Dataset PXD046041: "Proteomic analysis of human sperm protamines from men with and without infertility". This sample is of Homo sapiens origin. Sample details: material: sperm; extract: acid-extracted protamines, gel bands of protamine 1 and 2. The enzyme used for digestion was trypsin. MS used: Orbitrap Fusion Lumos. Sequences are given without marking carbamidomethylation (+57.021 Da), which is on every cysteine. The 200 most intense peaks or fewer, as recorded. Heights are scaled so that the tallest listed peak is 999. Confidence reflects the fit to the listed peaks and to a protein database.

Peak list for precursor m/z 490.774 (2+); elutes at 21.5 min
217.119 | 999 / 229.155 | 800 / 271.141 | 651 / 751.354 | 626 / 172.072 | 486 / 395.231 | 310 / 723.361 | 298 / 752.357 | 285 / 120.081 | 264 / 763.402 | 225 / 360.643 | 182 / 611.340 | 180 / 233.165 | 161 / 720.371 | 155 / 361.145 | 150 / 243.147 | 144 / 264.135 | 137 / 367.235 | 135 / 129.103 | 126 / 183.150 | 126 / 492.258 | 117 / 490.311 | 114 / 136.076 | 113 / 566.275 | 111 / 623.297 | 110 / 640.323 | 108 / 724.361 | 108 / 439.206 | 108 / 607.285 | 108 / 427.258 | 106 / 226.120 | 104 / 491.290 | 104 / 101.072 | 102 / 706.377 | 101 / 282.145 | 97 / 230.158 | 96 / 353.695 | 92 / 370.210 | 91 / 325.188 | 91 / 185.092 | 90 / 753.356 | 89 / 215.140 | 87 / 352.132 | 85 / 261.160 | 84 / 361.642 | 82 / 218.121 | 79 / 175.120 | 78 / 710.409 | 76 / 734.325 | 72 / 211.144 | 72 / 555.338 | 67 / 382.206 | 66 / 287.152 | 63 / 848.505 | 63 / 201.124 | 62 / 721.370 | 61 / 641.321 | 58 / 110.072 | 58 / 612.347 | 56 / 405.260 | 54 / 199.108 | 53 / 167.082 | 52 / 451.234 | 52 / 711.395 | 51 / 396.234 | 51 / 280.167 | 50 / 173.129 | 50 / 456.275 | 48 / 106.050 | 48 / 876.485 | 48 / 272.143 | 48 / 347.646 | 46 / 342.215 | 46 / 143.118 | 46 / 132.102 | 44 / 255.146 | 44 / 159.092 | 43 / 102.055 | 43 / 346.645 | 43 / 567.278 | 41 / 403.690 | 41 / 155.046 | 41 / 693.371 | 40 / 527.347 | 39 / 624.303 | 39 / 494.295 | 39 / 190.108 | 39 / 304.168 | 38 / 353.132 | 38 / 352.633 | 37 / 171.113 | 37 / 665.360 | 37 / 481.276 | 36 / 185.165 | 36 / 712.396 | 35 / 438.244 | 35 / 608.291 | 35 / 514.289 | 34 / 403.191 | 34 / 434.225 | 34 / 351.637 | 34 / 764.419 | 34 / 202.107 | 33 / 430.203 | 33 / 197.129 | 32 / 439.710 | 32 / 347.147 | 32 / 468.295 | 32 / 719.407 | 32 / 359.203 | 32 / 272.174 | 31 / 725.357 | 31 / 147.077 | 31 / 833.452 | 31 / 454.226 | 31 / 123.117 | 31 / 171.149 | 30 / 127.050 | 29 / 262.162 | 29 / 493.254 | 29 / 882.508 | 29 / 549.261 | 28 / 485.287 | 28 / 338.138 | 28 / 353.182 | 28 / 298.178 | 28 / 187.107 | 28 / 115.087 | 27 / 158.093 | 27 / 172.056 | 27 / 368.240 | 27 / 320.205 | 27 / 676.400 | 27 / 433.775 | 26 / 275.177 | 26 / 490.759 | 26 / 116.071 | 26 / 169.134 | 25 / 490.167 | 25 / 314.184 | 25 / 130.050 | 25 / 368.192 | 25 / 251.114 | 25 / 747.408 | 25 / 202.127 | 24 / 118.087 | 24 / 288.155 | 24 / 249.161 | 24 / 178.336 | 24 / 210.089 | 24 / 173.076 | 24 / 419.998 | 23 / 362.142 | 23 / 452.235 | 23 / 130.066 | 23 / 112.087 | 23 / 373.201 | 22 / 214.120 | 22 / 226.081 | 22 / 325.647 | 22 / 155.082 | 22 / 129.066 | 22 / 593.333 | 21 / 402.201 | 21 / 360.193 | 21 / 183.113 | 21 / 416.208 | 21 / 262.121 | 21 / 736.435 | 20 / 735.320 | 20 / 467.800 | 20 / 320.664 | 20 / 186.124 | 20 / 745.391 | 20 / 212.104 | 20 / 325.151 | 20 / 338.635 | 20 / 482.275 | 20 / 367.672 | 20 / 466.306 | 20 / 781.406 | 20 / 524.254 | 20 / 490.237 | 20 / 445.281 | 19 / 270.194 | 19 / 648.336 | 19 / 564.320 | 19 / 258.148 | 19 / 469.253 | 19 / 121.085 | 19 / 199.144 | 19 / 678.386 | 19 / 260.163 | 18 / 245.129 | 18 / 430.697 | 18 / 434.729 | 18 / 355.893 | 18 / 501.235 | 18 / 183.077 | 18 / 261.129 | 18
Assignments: 217.119 [y2], 427.258 [y4], 514.289 [y5], 611.340 [y6], 710.409 [y7], 172.072 [b2], 271.141 [b3], 370.210 [b4], 102.055 [y1-H2O], 199.108 [y2-H2O], 593.333 [y6-H2O], 155.046 [b2-NH3], 353.182 [b4-NH3], 747.408 [b8-NH3], 243.147 [a3], 342.215 [a4], 264.135 [internal PSP-H2O], 280.167 [internal SPL-H2O], 282.145 [internal PSP], 298.178 [internal SPL], 395.231 [internal PSPL], 173.076 [b2 isotope], 218.121 [y2 isotope], 272.143 [b3 isotope], 396.234 [internal PSPL isotope], 612.347 [y6 isotope]
Best match: GNVVPSPLPT
Probability correct: 0.99
Other possibilities: none
PTMs: none
Formula: C44H73N11O14
Calculated mass: 979.5338 Da
Matched intensity: 28%
Bonds covered: 6 of 9
Observed mass: 979.533 Da
Residues the ladder does not order: G1-N2, P7-L8, P9-T10